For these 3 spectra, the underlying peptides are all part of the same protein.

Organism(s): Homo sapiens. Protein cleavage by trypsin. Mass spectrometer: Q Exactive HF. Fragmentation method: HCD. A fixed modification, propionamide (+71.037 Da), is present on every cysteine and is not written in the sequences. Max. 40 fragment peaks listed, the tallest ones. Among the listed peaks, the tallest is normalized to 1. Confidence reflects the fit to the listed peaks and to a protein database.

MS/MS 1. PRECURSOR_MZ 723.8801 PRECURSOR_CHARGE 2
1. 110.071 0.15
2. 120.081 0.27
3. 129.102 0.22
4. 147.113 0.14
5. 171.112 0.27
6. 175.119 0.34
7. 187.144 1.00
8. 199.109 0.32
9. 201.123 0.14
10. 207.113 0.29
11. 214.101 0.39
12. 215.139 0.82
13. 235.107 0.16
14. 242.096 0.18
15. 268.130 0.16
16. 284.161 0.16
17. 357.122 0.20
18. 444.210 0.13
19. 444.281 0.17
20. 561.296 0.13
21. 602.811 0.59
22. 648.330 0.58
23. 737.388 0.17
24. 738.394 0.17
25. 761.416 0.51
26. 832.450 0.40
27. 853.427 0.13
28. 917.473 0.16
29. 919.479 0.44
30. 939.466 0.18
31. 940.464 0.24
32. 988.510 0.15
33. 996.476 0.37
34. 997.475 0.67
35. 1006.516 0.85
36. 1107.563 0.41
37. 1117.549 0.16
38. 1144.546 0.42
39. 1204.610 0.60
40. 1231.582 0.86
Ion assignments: 1006.52 y10; 215.14 a2; 1204.61 y12; 602.81 y12(2+); 648.33 y6; 761.42 y7; 919.48 y9; 1107.56 y11; 832.45 y8; 175.12 y1; 199.11 int(PT); 171.11 int(PT-CO); 988.51 y10-H2O; 201.12 int(IS); 444.21 int(PTSSA); 561.30 y5
Candidates, best first:
- ELPTSSAISSALDR, probability 0.99

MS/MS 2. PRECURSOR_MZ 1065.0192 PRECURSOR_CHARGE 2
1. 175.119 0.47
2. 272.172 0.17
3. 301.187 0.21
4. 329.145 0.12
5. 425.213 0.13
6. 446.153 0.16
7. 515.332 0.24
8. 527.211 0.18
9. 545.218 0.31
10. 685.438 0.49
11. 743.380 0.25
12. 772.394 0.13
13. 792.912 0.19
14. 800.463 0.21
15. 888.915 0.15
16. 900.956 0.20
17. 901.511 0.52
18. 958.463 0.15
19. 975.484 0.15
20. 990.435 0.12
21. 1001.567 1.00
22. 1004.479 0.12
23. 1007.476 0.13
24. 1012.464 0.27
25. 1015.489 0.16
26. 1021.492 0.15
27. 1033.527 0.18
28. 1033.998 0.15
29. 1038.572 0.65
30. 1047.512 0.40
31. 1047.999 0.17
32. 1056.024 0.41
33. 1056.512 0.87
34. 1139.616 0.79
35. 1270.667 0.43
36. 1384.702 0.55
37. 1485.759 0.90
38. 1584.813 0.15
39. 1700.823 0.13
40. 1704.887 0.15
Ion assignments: 1485.76 y13; 1056.51 p-NH3(2+); 1139.62 y10; 1038.57 y9; 1384.70 y12; 901.51 y8; 685.44 y6; 175.12 y1; 1270.67 y11; 1056.02 p-H2O(2+); 545.22 b5; 743.38 y13(2+); 515.33 y4; 800.46 y7; 900.96 y16(2+); 792.91 y14(2+); 527.21 b5-H2O; 446.15 int(NDTD); 1015.49 y18(2+); 1584.81 y14; 958.46 y17(2+); 329.15 b3; 990.44 b9
Candidates, best first:
- VNDTDVTNMTHTDAVNLLR, probability 0.99

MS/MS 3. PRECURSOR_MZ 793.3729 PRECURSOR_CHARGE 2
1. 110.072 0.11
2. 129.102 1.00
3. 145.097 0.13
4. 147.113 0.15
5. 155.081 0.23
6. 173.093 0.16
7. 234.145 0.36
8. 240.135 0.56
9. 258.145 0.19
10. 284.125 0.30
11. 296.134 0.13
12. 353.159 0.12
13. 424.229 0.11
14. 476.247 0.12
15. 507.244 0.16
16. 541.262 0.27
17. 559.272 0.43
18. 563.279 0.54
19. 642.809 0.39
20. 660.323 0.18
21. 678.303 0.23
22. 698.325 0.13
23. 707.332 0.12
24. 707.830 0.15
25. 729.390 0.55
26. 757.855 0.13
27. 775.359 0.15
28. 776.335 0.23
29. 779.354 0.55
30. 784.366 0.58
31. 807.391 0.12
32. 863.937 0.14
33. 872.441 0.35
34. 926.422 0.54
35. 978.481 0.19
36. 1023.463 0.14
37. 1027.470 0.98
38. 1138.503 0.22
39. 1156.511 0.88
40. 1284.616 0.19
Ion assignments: 129.10 y1-H2O; 1027.47 y9; 1156.51 y10; 784.37 p-H2O(2+); 240.14 int(EK-H2O); 779.35 y7; 563.28 y5; 926.42 y8; 559.27 b5; 642.81 y11(2+); 234.15 y2; 284.13 b3-H2O; 541.26 b5-H2O; 678.30 y6; 155.08 b2-H2O; 1138.50 y10-H2O; 258.15 int(EK); 1284.62 y11; 660.32 b6; 173.09 b2; 147.11 y1; 707.83 y12(2+) M+1; 1023.46 b9; 698.33 y12-H2O(2+); 757.86 y13(2+); 145.10 a2; 707.33 y12(2+); 807.39 b7; 476.25 y4
Candidates, best first:
- ATEKETFTDSNQSK, probability 0.99

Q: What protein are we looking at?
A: Tyrosine-protein phosphatase non-receptor type 13 (PTPN13, Q12923).